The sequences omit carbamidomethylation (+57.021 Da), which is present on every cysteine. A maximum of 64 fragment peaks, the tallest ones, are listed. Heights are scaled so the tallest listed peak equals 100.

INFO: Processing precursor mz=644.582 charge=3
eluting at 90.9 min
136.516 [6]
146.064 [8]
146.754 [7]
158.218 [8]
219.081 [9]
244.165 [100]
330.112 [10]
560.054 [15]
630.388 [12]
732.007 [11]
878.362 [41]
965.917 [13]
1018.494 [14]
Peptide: MSESQSM[+15.9949]QEEM[+15.9949]QDDPK (confidence 0.55) / none of these (confidence 0.45)
Neutral mass: 1930.724 Da
Ions assigned: {"y2": 244.165, "y7": 878.362, "b2": 219.081, "b3-18": 330.112}

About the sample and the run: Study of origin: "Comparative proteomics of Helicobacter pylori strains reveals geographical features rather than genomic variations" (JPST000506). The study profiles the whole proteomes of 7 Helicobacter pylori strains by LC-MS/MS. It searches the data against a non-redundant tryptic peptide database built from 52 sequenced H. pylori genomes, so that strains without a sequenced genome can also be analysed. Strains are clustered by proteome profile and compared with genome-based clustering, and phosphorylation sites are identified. Recorded for this sample: organism: Helicobacter pylori. The digest was prepared with trypsin.